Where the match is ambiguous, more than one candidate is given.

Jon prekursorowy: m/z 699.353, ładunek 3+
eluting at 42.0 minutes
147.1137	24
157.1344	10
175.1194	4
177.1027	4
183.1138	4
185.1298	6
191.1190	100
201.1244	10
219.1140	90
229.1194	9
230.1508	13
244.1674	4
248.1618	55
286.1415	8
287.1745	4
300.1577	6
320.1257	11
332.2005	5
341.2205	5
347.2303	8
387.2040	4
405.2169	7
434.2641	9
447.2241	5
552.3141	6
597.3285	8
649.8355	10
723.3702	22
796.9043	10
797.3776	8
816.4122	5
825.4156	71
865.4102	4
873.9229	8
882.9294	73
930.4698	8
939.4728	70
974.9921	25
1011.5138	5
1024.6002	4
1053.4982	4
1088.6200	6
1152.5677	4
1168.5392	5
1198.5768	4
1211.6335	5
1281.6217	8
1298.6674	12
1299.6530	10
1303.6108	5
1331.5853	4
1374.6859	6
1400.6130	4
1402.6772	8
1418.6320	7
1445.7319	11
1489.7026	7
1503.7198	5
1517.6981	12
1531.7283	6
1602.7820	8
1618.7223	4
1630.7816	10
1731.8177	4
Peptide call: FALDGFFSSIREEYSVTK
Est. probability: 0.99
Molecular formula: C97H142N22O30; Calculated mass: 2095.0262 Da; Share of listed intensity explained: 80%; Cleavages seen: 14 of 17; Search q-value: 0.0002; Source protein: 11-beta-hydroxysteroid dehydrogenase 1 (HSD11B1, F7BL00); Position in protein: 246-263; Organism: Equus caballus; Precursor neutral mass: 2095.037 Da; Residues whose order the peaks leave open: S9-I10, R11-E13
Fragment assignments: y1+ +K 147.11; y2+ +T 248.16; y3+ +V 347.23; y4+ +S 434.26; y5+ +Y 597.33; y8+ +REE 1011.51; y10+ +SI 1211.63; y11+ +S 1298.67; y11++ 649.84; y12+ +F 1445.73; y12++ 723.37; y13++ +F 796.90; y14++ +G 825.42; y15++ +D 882.93; y16++ +L 939.47; y17++ +A 974.99; b2+ +FA 219.11; b3+ +L 332.20; b4+ +D 447.22; y2-H2O+ 230.15; y14-H2O++ 816.41; y15-H2O++ 873.92; y16-H2O++ 930.47; b15-H2O+ 1731.82; a2+ 191.12; internal AL-CO 157.13; internal SI-H2O 183.11; internal AL 185.13; internal SI 201.12; internal LD 229.12; internal LDG 286.14; internal ALD 300.16; internal DGF 320.13

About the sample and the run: Sample organism: Equus caballus. Conditions of this sample: material: airway mucus from bronchoalveolar lavage fluid; extract: Alcian Blue precipitated mucus pellet, FASP tryptic digest. The peptides come from proteins digested with trypsin. The fragmentation method was HCD, and the measurements were made on Q Exactive HF.